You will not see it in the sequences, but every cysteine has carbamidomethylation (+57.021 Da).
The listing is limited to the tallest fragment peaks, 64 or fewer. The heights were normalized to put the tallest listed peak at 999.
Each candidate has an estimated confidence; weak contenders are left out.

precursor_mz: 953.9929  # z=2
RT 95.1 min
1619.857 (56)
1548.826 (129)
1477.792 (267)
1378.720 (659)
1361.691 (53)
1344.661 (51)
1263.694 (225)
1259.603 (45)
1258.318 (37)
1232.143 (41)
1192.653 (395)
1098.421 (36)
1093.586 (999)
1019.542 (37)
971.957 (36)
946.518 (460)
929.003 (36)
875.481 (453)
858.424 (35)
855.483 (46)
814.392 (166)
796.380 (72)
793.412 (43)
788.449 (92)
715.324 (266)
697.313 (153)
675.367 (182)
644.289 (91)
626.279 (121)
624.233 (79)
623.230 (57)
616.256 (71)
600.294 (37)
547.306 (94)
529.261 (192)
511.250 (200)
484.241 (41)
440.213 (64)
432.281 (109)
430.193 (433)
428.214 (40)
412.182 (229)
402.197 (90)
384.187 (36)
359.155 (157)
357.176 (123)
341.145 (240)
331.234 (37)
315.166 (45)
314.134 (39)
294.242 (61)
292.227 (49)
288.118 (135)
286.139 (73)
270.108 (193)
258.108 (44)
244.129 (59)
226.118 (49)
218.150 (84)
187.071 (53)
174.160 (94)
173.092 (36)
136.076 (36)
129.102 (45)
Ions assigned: y2 +AK 218.150, y3 +L 331.234, y4 +T 432.281, y5 +D 547.306, y6 +Q 675.367, y7 +I 788.449, y8 +S 875.481, y9 +A 946.518, y10 +F 1093.586, y11 +V 1192.653, y12 +A 1263.694, y13 +D 1378.720, y14 +V 1477.792, y15 +A 1548.826, y16 +A 1619.857, b2 +DA 187.071, b3 +T 288.118, b4 +A 359.155, b5 +A 430.193, b6 +V 529.261, b7 +D 644.289, b8 +A 715.324, b9 +V 814.392, y1-H2O 129.102, y13-NH3 1361.691, b3-H2O 270.108, b4-H2O 341.145, b5-H2O 412.182, b6-H2O 511.250, b7-H2O 626.279, b8-H2O 697.313, b9-H2O 796.380, a5 402.197, internal AT 173.092, internal ATA-H2O 226.118, internal ATA 244.129, internal AVD 286.139, internal ATAA 315.166, internal IQD 357.176
Top candidate: DATAAVDAVFASIQDTLAK
Reliability: 99%
PTMs: none; Elemental formula: C83H135N21O30; Mass error: +1.5 ppm; From protein: DNA-binding protein HU (JH395_07365, A0A0G9FB10); Order taken from the database: D1-A2, A18-K19

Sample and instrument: Conditions of this sample: organism: Lactiplantibacillus plantarum; strain: PCM 2675; material: extracellular vesicles; medium: MRS agar. Proteolysis was carried out with trypsin. The mass spectrometer used for acquisition was Q Exactive HF.